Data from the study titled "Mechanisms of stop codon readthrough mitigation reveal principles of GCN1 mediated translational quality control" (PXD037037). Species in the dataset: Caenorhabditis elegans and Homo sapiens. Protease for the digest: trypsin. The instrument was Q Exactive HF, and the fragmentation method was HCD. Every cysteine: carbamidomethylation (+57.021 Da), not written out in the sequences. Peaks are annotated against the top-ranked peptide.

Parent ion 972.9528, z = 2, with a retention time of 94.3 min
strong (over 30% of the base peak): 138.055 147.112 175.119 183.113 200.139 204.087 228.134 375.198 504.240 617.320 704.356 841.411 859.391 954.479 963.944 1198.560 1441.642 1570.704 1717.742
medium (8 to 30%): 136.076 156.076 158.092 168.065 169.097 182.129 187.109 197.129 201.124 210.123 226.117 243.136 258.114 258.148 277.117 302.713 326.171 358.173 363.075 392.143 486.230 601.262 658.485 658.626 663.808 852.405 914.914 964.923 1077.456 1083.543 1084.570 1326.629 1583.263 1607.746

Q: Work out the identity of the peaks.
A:
y(1) 175.12
y(5) 617.32
y(6) 704.36
y(7) 841.41
y(8) 954.48
y(9) 1083.54
y(10) 1198.56
y(11) 1326.63
y(11) 2+ 663.81
y(14) 1717.74
y(14) 2+ 859.39
b(2) 228.13
b(3) 375.20
b(4) 504.24
b(12) 1441.64
b(13) 1570.70
y(1)-NH3 158.09
b(2)-H2O 210.12
b(3)-NH3 358.17
b(4)-H2O 486.23
b(5)-H2O 601.26
a(2) 200.14
precursor-H2O 2+ 963.94
internal-SL-H2O 183.11
internal-SL 201.12
internal-FE 277.12
internal-FED 392.14

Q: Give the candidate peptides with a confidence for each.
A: QVFEDQDELHSLEAER - near certain, 99%